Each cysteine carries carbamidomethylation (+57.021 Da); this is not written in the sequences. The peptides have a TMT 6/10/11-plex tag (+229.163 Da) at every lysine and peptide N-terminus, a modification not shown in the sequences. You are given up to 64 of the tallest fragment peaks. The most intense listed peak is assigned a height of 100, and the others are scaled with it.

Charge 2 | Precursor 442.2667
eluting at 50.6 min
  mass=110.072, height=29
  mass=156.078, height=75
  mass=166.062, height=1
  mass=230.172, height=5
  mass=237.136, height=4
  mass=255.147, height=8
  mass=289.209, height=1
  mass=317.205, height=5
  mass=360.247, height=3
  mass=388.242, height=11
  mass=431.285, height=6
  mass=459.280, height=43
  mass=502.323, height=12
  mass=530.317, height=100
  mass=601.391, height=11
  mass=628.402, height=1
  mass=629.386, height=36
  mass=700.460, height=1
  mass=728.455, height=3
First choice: SAAAVVH
Reliability: 99%
Other possibilities: n/a
PTMs: only the fixed ones
Chemical formula: C36[13C]4H67N10[15N]O11
Theoretical neutral mass: 882.5126 Da
Share of listed intensity explained: 99%
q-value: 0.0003
Source protein: Cobyrinate a,c-diamide synthase (cbiA, Q24Q43)
Species: Desulfitobacterium hafniense
Observed mass: 882.519 Da
Explained peaks: 110.07 [immonium H], 156.08 [y(1)], 230.17 [tag ion], 237.14 [y(2)-H2O], 255.15 [y(2)], 289.21 [a(1)], 317.21 [b(1)], 360.25 [a(2)], 388.24 [b(2)], 431.29 [a(3)], 459.28 [b(3)], 502.32 [a(4)], 530.32 [b(4)], 601.39 [a(5)], 629.39 [b(5)], 700.46 [a(6)], 728.46 [b(6)]

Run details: The sample material stems from Desulfitobacterium hafniense DCB-2. The digesting enzyme was trypsin. Recorded with HCD fragmentation (instrument: Orbitrap Fusion Lumos).